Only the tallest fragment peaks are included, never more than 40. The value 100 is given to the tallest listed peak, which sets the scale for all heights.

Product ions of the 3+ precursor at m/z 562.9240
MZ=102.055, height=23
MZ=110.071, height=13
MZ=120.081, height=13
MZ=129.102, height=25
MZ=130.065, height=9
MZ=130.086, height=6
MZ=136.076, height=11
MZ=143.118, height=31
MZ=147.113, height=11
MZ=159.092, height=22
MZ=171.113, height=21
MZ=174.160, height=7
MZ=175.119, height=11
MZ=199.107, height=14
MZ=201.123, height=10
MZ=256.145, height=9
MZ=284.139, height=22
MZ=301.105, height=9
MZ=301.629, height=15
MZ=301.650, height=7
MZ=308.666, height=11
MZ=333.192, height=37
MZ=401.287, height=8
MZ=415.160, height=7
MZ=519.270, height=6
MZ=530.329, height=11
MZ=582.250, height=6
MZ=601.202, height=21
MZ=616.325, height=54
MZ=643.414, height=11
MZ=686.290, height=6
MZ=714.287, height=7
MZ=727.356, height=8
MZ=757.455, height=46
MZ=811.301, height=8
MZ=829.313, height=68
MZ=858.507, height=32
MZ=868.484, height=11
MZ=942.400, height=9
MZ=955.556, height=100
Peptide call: C[Carbamidomethyl]SHTDLDIEPWWK 99%
PTMs: carbamidomethylation on C1
Mass error: -0.4 ppm
Explained intensity: 46%
Bonds covered: 8 of 12
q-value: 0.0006
Specificity: one end was not made by the enzyme
Residues whose order the peaks leave open: C1-D5
Matched peaks:
b7	829.31
y4	616.33
y2	333.19
y1-18	129.10
E immonium	102.06
W immonium	159.09
b5	601.20
H immonium	110.07
y1	147.11
y4^2	308.67
b8	942.40
b5^2	301.11
b7-18	811.30
y5-18	727.36
b6	714.29
b7^2	415.16
a6	686.29
y1-17	130.09
y3	519.27

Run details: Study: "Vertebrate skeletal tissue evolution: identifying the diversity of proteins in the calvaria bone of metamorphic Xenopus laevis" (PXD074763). The biological source of the sample is Xenopus laevis. The sample: material: calvaria bone (frontoparietal); time: stage NF60 (metamorphic tadpole). Proteolytic enzyme: trypsin. MS used: Q Exactive HF-X. Multiply charged fragments may be listed at their singly charged m/z, since the data were charge-deconvoluted.